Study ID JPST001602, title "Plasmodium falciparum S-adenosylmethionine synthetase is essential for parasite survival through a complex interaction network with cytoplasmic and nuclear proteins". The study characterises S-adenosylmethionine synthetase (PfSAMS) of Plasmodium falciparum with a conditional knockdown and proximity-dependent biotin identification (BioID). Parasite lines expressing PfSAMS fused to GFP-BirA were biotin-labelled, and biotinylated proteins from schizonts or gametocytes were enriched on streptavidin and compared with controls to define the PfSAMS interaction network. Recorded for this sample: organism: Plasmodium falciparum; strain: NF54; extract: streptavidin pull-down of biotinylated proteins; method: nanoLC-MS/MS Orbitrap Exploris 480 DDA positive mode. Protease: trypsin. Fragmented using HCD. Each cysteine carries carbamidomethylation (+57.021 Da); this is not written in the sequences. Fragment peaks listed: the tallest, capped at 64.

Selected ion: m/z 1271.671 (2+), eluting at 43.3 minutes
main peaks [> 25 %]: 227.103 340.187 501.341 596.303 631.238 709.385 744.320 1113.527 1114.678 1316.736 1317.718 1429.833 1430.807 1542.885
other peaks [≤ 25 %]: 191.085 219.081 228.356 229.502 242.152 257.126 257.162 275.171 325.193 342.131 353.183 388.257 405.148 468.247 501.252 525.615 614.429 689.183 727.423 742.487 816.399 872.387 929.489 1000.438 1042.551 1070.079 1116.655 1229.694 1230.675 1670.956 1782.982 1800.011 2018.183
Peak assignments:
| m/z | ion |
|---|---|
| 275.171 | y2 |
| 388.257 | y3 |
| 501.341 | y4 |
| 614.429 | y5 |
| 742.487 | y6 |
| 1114.678 | y9 |
| 1229.694 | y10 |
| 1316.736 | y11 |
| 1429.833 | y12 |
| 1542.885 | y13 |
| 1670.956 | y14 |
| 219.081 | b2 |
| 405.148 | b4 |
| 631.238 | b6 |
| 744.320 | b7 |
| 872.387 | b8 |
| 1000.438 | b9 |
| 1113.527 | b10 |
| 257.162 | y2-H2O |
| 191.085 | a2 |
| 227.103 | internal-PE |
| 242.152 | internal-IQ |
| 257.126 | internal-QQ |
| 340.187 | internal-PEI |
| 342.131 | internal-DPE |
| 468.247 | internal-PEIQ |
| 596.303 | internal-PEIQQ |
Potential peptides:
* SMADPEIQQIISDPQFQIILQK: 0.99
Chemical formula: C113H184N28O36S
Calculated mass: 2541.3149 Da
Share of listed intensity explained: 69%
Cleavages seen: 15 of 21
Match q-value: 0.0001
Observed mass: 2541.327 Da
Order taken from the database: S1-M2, A3-D4, P5-E6, P14-F16, Q21-K22